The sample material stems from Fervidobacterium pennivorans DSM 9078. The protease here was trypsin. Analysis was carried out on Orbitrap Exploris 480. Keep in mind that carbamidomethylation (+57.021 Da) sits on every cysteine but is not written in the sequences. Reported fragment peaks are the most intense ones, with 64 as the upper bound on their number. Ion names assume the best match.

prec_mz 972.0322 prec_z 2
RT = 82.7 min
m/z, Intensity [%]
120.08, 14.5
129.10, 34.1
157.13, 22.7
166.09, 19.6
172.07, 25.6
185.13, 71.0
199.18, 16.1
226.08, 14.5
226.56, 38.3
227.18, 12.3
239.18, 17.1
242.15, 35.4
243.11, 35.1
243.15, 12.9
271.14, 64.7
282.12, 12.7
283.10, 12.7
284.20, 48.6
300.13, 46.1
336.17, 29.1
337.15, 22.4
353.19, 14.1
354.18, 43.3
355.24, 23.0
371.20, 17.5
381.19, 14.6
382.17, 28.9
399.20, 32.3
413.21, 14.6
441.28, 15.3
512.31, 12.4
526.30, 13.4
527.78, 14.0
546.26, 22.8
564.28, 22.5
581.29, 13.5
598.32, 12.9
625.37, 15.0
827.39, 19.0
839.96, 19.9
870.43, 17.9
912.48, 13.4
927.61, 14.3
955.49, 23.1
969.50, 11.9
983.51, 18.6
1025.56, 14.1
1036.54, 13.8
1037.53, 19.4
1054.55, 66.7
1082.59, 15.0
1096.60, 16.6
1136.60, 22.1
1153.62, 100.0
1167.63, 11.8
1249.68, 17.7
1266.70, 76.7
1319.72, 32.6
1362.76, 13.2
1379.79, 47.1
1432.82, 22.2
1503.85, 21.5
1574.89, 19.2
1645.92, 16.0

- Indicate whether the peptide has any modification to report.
  No.

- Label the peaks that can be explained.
  166.09,y1 +F
564.28,y5
185.13,b2 +LA
284.20,b3 +V
355.24,b4 +A
598.32,b6 +NE
827.39,b8 +ND
955.49,b9 +K
1054.55,b10 +V
527.78,b10++
1153.62,b11 +V
1266.70,b12 +L
1379.79,b13 +I
839.96,b16++ +QNG
581.29,b6-NH3
1036.54,b10-H2O
1037.53,b10-NH3
1136.60,b11-NH3
1249.68,b12-NH3
1362.76,b13-NH3
157.13,a2
172.07,int(NG)
199.18,int(LI-CO)
227.18,int(LI)
242.15,int(IQ)
243.11,int(QN)
271.14,int(NGV)
300.13,int(QNG)
399.20,int(QNGV)
413.21,int(IQNG)
120.08,immonium F

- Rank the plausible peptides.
  LAVANENDKVVLIQNGVF [almost certain, 99%]

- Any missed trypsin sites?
  1, namely after K9.

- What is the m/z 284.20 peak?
  m/z 284.20 is assigned as b3, that is, the first 3 residues (LAV), charge 1+.

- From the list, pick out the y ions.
  y1 and y5.

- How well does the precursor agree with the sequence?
  The expected m/z is 972.0335, making the error -1.3 ppm.